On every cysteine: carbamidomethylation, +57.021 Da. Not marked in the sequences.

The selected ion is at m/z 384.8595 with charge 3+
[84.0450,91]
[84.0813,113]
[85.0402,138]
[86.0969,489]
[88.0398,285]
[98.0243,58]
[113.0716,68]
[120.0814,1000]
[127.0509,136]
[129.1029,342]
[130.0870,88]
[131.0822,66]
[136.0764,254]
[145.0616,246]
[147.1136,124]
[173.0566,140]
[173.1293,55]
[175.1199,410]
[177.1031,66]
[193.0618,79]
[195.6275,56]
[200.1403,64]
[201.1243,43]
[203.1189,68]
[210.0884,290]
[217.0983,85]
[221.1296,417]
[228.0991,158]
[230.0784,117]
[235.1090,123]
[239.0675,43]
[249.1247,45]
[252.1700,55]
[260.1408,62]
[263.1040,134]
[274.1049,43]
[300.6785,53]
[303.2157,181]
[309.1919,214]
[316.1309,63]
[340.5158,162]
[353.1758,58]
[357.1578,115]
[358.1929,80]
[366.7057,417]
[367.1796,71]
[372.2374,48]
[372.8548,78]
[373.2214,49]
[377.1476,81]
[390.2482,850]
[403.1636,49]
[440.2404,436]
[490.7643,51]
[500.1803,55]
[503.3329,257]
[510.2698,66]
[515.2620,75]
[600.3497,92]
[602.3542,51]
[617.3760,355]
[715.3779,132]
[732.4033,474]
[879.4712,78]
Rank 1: DGTFDNLSKR
P(correct): 99%
Other candidates: n/a
Mods: none; Chemical formula: C48H77N15O18; Theoretical neutral mass: 1151.5571 Da; Precursor error: -0.4 ppm; Bond coverage: 8 of 9; Order not shown by the fragments: D1-G2
Peak labels: y1 at 175.1199 | y2 at 303.2157 | y3 at 390.2482 | y3^2 at 195.6275 | y4 at 503.3329 | y4^2 at 252.1700 | y5 at 617.3760 | y5^2 at 309.1919 | y6 at 732.4033 | y6^2 at 366.7057 | y7 at 879.4712 | y7^2 at 440.2404 | y8^2 at 490.7643 | b2 at 173.0566 | b3 at 274.1049 | y3-18 at 372.2374 | y3-17 at 373.2214 | y5-17 at 600.3497 | y5-17^2 at 300.6785 | y6-17 at 715.3779 | y6-17^2 at 358.1929 | y9-18^2 at 510.2698 | b4-18 at 403.1636 | a1 at 88.0398 | a2 at 145.0616 | int LS-28 at 173.1293 | int LS at 201.1243 | int TF-28 at 221.1296 | int DN at 230.0784 | int FD-28 at 235.1090 | int TF at 249.1247 | int FD at 263.1040 | int FDN at 377.1476 | immonium K-17 at 84.0813 | immonium L/I at 86.0969 | immonium F at 120.0814

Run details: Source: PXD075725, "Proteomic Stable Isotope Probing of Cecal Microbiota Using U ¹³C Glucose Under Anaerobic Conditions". Sample details: organism: mouse cecal microbiota; treatment: 100% U-13C glucose labelling; medium: deoxygenated M9 medium with 0.3 g/L sodium thioglycolate; setting: anaerobic incubation. Digestion: trypsin. Acquisition details: instrument Orbitrap Fusion Lumos, fragmentation HCD.